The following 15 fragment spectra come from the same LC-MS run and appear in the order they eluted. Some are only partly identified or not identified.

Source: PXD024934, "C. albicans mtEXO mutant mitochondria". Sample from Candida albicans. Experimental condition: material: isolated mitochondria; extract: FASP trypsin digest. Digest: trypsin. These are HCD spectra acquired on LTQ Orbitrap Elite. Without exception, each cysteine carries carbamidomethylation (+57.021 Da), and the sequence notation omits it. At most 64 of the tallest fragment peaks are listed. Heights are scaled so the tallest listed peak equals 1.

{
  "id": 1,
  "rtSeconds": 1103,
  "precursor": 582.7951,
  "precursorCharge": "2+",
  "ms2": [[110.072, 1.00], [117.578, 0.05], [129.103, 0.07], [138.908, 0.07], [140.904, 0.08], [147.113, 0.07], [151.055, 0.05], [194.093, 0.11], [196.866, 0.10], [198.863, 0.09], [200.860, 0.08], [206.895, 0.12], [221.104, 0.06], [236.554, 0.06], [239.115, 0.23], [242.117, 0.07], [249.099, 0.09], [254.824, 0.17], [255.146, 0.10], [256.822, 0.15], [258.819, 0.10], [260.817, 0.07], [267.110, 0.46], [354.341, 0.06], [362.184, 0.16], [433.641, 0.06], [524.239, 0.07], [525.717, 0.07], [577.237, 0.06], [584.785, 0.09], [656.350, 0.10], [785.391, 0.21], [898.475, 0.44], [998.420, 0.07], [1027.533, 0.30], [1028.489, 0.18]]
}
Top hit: HEIEQQQPR
Reliability: strong, 90%
Formula: C48H77N17O17
Calculated monoisotopic mass: 1163.5683 Da
Precursor error: +6.3 ppm
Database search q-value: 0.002
Order not shown by the fragments: Q5-R9
Annotation:
- immonium H, 110.072
- a2, 239.115
- b2-H2O, 249.099
- y2-NH3, 255.146
- b2, 267.110
- b3-H2O, 362.184
- y5, 656.350
- y6, 785.391
- y7, 898.475
- y8, 1027.533

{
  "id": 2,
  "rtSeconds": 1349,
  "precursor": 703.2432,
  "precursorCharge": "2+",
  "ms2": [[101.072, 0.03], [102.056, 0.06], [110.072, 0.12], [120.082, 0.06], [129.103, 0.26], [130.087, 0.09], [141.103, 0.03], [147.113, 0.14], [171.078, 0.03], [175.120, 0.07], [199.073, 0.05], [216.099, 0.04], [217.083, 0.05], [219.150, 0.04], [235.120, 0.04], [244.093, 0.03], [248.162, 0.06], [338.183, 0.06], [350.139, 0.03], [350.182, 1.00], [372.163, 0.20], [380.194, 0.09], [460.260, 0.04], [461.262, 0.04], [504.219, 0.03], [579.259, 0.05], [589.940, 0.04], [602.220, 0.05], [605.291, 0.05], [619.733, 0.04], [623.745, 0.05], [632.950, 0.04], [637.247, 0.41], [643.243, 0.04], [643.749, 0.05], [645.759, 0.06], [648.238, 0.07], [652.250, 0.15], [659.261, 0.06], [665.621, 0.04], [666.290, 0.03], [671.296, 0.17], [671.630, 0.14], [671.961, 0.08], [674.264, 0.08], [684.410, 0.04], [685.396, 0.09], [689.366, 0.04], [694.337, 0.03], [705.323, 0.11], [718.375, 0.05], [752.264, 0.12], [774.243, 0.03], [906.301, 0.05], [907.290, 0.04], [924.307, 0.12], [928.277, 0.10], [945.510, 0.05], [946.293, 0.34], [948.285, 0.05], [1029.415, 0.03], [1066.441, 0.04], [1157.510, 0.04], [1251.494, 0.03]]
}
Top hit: no peptide assigned

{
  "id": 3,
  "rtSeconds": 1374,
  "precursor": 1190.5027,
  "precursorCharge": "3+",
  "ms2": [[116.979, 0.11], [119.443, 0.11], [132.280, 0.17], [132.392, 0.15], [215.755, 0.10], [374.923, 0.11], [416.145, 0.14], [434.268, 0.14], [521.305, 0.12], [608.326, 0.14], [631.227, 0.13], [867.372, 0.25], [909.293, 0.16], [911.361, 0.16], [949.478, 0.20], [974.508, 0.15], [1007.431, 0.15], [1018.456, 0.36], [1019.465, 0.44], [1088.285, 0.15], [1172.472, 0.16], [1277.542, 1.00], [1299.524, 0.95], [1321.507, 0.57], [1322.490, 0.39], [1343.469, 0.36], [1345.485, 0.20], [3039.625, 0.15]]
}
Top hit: unassigned

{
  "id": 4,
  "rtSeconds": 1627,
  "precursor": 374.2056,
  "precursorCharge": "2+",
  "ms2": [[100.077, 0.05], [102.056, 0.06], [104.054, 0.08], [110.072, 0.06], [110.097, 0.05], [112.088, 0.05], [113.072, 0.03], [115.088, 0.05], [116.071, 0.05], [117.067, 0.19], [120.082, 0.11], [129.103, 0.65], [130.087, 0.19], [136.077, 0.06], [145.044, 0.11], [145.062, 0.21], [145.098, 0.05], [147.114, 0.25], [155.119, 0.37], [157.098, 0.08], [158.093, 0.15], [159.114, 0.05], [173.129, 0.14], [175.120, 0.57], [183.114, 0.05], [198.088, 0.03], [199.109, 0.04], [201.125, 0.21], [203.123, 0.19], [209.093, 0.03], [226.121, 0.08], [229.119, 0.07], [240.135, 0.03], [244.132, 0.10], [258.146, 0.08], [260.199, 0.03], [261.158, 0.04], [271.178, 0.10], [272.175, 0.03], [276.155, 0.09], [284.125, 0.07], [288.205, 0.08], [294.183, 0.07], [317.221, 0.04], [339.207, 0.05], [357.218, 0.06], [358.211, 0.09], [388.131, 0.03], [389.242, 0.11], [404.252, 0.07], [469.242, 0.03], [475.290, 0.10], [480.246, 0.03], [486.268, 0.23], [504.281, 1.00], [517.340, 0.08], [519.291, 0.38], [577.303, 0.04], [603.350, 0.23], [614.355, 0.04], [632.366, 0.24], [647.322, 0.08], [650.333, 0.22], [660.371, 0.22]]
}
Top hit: SGVESLR
Reliability: weak, 50%
Other candidates: SGVESIR - very weak, 25%
I/L variants: identical fragment masses.
Annotation, taking the likeliest candidate:
- immonium E, 102.056
- immonium R-NH3, 112.088
- a2, 117.067
- b2, 145.062
- y1-NH3, 158.093
- y1, 175.120
- b3-H2O, 226.121
- b3, 244.132
- y2-NH3, 271.178
- y2, 288.205
- y3-NH3, 358.211
- y4-H2O, 486.268
- y4, 504.281
- y5, 603.350
- y6, 660.371

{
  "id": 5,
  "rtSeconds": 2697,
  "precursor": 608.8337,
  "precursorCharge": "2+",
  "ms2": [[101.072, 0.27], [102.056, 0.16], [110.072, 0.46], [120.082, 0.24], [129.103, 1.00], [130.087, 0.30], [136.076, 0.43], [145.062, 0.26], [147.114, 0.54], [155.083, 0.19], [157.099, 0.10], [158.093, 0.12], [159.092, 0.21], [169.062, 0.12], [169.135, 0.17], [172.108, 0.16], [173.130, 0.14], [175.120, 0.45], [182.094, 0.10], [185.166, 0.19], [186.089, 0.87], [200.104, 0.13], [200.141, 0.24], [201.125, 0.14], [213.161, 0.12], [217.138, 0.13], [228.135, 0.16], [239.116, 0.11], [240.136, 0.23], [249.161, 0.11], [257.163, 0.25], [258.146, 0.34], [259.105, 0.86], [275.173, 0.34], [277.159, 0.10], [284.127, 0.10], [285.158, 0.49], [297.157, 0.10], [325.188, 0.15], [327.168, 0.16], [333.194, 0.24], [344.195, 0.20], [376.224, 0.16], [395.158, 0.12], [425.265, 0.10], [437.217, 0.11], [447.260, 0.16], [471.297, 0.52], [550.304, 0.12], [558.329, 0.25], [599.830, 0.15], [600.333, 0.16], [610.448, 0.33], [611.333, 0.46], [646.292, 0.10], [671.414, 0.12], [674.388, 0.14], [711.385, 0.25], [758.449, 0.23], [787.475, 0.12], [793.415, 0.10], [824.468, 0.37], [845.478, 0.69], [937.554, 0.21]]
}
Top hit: SGNISSISPVQK
Reliability: very strong, 99%
Formula: C51H89N15O19
Calculated monoisotopic mass: 1215.6459 Da
Precursor error: +5.7 ppm
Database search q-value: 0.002
Order not shown by the fragments: S1-G2, P9-V10
Annotation:
- immonium Q, 101.072
- y1-H2O, 129.103
- y1-NH3, 130.087
- b2, 145.062
- y1, 147.114
- y2-H2O, 257.163
- y2-NH3, 258.146
- b3, 259.105
- y2, 275.173
- int(GNI), 285.158
- int(PVQ), 325.188
- y4, 471.297
- y5, 558.329
- precursor-H2O++, 599.830
- precursor-H2O++ isotope, 600.333
- y6, 671.414
- y7, 758.449
- y8, 845.478

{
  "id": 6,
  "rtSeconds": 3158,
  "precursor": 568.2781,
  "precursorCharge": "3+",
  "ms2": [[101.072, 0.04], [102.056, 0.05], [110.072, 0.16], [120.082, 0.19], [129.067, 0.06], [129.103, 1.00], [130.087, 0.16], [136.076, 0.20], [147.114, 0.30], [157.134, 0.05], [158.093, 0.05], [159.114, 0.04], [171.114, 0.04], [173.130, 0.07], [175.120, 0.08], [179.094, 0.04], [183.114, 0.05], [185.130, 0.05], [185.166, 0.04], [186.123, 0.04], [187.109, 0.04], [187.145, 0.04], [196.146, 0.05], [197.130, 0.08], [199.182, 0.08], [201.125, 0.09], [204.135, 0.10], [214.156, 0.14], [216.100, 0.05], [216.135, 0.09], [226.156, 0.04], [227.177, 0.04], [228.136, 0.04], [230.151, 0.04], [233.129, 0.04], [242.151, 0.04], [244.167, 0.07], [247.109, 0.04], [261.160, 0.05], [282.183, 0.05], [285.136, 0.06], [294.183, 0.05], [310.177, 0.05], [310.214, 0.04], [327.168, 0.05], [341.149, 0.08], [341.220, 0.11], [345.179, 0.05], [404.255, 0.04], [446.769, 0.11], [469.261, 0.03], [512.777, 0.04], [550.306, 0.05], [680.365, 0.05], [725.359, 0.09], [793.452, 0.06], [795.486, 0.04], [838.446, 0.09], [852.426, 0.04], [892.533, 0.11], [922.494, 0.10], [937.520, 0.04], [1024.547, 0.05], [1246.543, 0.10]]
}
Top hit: INTKPYGDNNEYFK
Reliability: moderate, 70%
Annotation:
- immonium E, 102.056
- immonium F, 120.082
- y1-H2O, 129.103
- y1-NH3, 130.087
- immonium Y, 136.076
- y1, 147.114
- b2, 228.136
- y4-NH3++, 285.136
- y2, 294.183
- y10, 1246.543

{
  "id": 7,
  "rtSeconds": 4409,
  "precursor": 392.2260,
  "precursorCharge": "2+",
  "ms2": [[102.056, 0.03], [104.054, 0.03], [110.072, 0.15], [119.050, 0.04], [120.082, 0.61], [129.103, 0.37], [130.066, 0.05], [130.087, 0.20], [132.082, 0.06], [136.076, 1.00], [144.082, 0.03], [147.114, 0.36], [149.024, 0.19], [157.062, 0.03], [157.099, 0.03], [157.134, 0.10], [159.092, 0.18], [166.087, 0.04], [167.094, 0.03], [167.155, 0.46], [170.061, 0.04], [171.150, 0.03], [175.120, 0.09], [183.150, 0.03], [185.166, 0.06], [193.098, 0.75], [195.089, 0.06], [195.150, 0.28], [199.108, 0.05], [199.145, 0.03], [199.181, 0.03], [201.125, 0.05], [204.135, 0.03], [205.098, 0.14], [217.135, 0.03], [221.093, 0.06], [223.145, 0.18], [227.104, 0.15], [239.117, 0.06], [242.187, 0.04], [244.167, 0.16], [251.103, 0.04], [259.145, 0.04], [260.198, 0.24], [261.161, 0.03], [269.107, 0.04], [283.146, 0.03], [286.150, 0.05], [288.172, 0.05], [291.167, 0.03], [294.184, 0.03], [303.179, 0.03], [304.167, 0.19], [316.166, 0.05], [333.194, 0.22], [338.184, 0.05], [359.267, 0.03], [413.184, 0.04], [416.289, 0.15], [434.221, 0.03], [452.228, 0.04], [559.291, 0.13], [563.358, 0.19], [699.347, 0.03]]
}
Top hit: GYFGVLK
Reliability: strong, 85%
Formula: C39H58N8O9
Calculated monoisotopic mass: 782.4327 Da
Precursor error: +6.1 ppm
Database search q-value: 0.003
Order not shown by the fragments: G1-Y2
Annotation:
- immonium F, 120.082
- y1-H2O, 129.103
- y1-NH3, 130.087
- immonium Y, 136.076
- y1, 147.114
- int(GV), 157.099
- a2, 193.098
- int(FG), 205.098
- b2, 221.093
- y2-H2O, 242.187
- y2, 260.198
- int(FGV), 304.167
- y3, 359.267
- y4, 416.289
- y5, 563.358

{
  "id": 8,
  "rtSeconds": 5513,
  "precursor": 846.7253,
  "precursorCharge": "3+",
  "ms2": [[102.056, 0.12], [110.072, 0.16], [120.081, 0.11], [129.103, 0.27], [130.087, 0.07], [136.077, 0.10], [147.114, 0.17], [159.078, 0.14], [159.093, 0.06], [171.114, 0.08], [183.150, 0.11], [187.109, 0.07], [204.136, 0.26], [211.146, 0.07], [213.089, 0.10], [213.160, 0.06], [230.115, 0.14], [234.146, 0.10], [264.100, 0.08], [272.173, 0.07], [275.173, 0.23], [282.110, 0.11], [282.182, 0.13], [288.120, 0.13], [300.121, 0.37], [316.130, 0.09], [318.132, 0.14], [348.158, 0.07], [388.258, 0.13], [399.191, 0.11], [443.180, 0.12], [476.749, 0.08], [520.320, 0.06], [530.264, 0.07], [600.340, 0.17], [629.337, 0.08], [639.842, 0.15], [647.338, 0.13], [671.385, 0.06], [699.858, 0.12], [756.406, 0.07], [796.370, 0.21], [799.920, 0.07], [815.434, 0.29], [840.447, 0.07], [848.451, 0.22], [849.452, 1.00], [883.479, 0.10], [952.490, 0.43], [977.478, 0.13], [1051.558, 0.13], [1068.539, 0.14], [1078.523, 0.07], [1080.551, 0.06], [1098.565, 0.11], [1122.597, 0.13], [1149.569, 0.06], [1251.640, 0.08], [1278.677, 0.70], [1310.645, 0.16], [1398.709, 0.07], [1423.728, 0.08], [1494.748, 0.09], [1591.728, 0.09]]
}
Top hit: unassigned

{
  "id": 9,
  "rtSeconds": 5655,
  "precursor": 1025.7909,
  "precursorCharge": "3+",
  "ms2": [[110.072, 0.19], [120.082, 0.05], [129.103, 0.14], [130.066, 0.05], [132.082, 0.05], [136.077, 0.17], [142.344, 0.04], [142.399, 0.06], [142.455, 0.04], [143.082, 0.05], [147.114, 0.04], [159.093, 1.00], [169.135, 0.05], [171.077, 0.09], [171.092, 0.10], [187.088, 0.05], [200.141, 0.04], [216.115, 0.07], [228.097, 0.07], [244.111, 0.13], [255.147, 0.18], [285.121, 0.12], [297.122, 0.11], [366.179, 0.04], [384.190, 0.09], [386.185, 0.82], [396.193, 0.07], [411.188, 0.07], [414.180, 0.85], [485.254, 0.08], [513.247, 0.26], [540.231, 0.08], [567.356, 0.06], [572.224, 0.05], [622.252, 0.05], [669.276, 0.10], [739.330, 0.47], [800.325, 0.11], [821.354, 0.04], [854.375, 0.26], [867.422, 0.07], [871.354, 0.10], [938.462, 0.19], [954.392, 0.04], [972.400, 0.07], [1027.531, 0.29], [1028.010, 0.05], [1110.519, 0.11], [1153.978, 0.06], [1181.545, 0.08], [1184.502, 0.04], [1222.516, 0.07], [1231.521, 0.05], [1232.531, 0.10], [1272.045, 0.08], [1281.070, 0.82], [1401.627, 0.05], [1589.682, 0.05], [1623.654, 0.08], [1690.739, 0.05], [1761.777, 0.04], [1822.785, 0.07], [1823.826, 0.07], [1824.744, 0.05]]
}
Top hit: none found

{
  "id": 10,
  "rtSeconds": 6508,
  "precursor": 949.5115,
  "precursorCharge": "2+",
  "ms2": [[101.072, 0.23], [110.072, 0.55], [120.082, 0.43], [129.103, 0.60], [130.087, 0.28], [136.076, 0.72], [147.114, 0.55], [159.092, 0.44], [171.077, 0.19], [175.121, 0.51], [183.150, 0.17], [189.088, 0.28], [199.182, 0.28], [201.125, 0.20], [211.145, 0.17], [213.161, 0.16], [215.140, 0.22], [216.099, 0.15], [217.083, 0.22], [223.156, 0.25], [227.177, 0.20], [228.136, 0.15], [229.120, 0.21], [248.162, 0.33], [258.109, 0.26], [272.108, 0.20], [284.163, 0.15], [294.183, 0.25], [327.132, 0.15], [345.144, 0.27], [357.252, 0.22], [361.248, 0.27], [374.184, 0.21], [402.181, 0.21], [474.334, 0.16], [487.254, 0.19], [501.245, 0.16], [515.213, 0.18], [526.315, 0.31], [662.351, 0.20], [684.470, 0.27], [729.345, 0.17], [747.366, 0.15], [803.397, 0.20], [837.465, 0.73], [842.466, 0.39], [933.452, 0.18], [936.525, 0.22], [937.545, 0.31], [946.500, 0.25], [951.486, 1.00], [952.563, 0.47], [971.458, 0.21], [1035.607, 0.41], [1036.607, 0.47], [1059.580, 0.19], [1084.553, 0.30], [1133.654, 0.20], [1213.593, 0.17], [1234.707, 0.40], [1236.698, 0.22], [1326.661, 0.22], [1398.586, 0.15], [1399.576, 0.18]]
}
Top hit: STSSSTLTTSNFPIIITK
Reliability: strong, 90%
Formula: C83H140N20O30
Calculated monoisotopic mass: 1897.0044 Da
Precursor error: +2.1 ppm
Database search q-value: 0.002
Order not shown by the fragments: S1-T2, S3-L7, T9-F12, P13-I14
Annotation:
- immonium F, 120.082
- y1-H2O, 129.103
- y1-NH3, 130.087
- y1, 147.114
- b2-H2O, 171.077
- b2, 189.088
- y2, 248.162
- b3-H2O, 258.109
- b4-H2O, 345.144
- y3, 361.248
- y4, 474.334
- y6, 684.470
- b8-H2O, 747.366
- y10, 1133.654
- y11, 1234.707

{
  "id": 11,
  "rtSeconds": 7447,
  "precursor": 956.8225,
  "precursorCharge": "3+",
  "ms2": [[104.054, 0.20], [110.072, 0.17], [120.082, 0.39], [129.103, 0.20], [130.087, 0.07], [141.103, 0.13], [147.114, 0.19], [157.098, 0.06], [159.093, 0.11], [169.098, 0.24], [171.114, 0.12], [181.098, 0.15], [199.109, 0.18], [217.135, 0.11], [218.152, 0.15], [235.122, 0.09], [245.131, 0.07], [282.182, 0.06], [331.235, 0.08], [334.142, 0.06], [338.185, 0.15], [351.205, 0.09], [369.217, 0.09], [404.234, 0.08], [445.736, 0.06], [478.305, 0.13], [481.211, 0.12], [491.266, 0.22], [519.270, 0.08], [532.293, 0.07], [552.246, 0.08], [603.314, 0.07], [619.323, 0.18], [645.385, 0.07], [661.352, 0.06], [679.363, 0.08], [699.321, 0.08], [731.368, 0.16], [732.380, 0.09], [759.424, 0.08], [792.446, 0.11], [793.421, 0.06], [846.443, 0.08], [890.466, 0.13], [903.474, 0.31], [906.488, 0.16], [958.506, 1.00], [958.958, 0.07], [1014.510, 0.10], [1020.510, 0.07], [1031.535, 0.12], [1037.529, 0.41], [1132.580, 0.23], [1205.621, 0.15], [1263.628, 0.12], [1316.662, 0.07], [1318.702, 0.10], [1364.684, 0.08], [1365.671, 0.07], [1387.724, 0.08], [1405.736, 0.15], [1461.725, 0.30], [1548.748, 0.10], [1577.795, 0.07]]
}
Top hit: no confident match
Seems to contain ions of: FPPHTVINMPALSPTMTQGNIQSWAK (3+, m/z 956.16): y1 147.114, y5 619.323, y7 846.443, y8 903.474, b8 906.488, b9 1037.529, y10 1132.580, b11 1205.621, b12 1318.702, b13 1405.736, y13 1461.725, y14 1548.748

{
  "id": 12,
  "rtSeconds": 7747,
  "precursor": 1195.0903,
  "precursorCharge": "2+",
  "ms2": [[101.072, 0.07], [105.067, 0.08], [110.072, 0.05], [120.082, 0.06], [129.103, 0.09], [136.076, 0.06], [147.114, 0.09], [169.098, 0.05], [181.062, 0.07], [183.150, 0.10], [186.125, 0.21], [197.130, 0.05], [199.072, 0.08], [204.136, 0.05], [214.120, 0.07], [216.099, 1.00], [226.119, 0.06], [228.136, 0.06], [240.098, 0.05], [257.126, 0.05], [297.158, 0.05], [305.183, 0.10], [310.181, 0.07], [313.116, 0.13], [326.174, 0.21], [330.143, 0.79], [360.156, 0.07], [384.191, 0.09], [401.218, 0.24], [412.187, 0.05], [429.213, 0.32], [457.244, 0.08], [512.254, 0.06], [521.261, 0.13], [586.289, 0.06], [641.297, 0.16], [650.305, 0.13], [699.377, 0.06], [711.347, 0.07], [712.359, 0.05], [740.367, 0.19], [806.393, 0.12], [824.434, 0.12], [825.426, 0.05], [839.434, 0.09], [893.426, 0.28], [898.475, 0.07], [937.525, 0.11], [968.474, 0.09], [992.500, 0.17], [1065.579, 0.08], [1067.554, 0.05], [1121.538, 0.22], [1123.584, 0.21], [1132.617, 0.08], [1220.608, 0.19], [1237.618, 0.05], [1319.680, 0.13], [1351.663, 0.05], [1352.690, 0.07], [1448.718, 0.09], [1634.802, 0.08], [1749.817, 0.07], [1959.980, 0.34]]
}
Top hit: no peptide assigned
Seems to contain ions of: SQNVPIDWEVVEVSGVESETGK (2+, m/z 1194.59): y1 147.114, y2 204.136, b2 216.099, y3 305.183, b3 330.143, y5 521.261, y8 806.393, y9 893.426, y11 1121.538, y12 1220.608, y14 1448.718, y16 1749.817

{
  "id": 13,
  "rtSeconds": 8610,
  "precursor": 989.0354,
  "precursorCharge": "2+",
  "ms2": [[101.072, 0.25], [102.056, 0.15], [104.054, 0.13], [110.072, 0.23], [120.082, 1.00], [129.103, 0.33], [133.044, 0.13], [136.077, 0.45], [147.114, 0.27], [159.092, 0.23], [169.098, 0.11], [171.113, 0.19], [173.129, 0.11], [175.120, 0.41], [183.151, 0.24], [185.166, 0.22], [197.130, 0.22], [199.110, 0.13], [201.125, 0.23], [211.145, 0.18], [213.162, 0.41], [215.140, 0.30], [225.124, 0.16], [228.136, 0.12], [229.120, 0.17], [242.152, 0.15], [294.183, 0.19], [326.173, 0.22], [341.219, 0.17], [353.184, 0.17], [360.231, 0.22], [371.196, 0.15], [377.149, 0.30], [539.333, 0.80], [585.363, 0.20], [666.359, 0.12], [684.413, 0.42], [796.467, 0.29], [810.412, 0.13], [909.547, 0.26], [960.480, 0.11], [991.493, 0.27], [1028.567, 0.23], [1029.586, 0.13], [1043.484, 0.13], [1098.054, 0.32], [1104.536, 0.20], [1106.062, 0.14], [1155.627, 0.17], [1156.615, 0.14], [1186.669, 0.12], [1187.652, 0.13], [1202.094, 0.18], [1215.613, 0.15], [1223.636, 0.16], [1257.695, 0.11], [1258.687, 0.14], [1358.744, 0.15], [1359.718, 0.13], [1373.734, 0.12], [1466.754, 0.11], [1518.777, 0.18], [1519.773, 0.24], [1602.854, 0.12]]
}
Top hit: VLFVCTANYLGSIPGPLR
Reliability: strong, 90%
Formula: C91H145N23O24S
Calculated monoisotopic mass: 1976.0554 Da
Precursor error: +0.5 ppm
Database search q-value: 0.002
Order not shown by the fragments: V1-L2, N8-Y9, G11-I13, P14-L17
Annotation:
- immonium F, 120.082
- immonium C(cam), 133.044
- immonium Y, 136.077
- y1, 175.120
- a2, 185.166
- b2, 213.162
- b3, 360.231
- y5, 539.333
- y8, 796.467
- y9, 909.547
- y11, 1186.669
- y12, 1257.695
- y13, 1358.744
- y14, 1518.777
- y14 isotope, 1519.773

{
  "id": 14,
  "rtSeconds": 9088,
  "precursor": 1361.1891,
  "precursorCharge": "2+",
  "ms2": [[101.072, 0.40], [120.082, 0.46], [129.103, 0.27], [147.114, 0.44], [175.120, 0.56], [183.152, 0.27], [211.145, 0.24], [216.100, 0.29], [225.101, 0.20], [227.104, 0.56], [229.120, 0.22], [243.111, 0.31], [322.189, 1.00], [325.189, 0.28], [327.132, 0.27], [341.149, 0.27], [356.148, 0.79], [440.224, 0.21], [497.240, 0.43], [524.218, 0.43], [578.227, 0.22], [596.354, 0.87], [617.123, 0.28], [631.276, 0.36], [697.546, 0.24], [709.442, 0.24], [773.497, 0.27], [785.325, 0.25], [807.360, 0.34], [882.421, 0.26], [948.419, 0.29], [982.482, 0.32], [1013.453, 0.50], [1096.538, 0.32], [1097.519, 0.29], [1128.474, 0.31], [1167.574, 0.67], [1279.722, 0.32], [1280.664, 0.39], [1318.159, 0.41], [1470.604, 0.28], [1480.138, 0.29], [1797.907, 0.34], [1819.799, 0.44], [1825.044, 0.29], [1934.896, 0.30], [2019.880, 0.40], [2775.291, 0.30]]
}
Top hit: unidentified

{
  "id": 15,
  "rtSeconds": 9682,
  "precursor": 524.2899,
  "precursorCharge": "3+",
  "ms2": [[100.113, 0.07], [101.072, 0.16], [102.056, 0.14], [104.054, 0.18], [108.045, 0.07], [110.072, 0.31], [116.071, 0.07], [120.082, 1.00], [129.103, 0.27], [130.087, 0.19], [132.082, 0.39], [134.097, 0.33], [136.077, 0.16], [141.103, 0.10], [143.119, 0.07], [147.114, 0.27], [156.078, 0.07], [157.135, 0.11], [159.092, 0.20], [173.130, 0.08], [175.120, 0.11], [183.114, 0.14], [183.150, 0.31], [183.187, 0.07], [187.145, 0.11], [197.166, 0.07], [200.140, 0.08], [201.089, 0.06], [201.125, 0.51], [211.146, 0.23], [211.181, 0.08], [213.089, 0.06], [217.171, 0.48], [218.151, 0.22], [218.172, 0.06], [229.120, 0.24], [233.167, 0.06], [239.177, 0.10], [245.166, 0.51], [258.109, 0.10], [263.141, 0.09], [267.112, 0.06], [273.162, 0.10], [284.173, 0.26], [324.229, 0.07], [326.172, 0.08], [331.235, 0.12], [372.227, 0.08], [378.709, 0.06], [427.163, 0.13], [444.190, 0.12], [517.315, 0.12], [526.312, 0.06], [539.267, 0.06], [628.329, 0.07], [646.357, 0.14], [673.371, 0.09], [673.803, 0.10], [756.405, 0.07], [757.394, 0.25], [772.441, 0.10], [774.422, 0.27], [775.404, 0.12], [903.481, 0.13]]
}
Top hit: no confident match